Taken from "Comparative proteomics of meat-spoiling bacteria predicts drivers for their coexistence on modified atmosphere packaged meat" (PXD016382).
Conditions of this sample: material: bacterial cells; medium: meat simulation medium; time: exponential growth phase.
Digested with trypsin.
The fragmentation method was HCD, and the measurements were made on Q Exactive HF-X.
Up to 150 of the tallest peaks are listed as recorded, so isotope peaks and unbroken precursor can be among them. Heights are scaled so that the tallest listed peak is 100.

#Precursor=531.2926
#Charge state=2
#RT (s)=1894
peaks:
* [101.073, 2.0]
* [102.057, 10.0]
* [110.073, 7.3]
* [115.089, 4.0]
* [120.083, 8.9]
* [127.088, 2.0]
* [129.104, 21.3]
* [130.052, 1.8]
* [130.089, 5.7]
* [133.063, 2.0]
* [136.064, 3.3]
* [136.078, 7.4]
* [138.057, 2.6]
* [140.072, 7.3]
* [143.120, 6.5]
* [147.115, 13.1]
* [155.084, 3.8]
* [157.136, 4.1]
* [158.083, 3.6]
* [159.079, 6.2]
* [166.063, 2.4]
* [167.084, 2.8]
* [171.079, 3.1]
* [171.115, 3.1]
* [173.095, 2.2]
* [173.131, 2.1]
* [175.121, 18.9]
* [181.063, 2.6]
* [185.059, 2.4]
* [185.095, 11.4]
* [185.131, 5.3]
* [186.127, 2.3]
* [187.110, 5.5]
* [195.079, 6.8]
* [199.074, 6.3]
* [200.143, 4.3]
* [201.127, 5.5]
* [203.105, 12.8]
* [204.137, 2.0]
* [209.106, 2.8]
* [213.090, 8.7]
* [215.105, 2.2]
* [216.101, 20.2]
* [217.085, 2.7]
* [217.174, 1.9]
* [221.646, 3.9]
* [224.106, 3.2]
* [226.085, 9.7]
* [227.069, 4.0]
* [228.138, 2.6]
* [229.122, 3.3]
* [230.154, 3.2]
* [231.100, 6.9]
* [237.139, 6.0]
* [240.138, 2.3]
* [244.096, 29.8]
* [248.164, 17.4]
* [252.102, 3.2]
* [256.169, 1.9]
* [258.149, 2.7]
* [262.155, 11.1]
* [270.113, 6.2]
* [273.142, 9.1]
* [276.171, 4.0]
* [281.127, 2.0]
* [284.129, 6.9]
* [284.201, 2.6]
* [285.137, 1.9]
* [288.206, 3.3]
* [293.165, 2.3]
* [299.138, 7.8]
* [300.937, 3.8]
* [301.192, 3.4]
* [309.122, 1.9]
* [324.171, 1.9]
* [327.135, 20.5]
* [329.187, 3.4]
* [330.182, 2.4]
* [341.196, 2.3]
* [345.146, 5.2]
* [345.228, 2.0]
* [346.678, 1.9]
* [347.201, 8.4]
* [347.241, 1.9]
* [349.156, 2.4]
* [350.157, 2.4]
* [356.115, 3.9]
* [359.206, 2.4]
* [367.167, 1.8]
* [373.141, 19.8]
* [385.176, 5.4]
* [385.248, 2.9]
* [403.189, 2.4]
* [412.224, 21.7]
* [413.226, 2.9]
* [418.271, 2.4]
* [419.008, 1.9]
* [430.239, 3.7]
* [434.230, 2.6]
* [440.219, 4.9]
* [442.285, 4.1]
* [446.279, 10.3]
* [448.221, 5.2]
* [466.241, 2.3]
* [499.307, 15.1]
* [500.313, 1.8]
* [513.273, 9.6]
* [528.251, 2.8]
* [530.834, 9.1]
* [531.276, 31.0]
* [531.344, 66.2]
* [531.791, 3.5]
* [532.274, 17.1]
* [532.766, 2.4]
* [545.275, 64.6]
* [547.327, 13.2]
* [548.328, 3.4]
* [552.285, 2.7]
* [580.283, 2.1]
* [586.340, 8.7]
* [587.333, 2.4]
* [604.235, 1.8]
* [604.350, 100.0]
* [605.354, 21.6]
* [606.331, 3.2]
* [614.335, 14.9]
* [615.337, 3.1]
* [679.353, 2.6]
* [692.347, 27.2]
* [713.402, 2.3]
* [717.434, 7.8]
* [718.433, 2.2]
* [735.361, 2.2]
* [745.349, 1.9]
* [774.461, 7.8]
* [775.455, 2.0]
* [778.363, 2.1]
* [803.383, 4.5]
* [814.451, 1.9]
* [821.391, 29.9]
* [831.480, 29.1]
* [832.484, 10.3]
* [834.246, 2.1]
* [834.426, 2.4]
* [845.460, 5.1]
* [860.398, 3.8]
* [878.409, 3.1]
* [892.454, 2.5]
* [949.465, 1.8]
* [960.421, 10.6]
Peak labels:
y6: 604.350
y9: 831.480
y6+i: 605.354
b4-18: 327.135
int TGG: 216.101
y1: 175.121
y5: 547.327
a2: 203.105
y4: 446.279
y9+i: 832.484
a1: 102.057
y6-18: 586.340
b2-18: 213.090
y7: 717.434
y8: 774.461
b2: 231.100
b3-18: 270.113
b4: 345.146
b5-18: 440.219
y2: 276.171
y5+i: 548.328
int TGGI: 329.187
int GTV: 258.149
int GGI: 228.138
y3-17: 330.182
int GTV-18: 240.138
y7+i: 718.433
y9-17: 814.451
Ranking:
* ETGGIGTVATR	0.99
Theoretical neutral mass: 1060.5513 Da | Precursor mass error: +18.2 ppm | Share of listed intensity explained: 30% | Bonds covered: 8 of 10 | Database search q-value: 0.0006 | From protein: DNA topoisomerase 3 (topB, A0A2X0QJF9) | Precursor neutral mass: 1060.571 Da | Residues the ladder does not order: E1-T2, V8-A9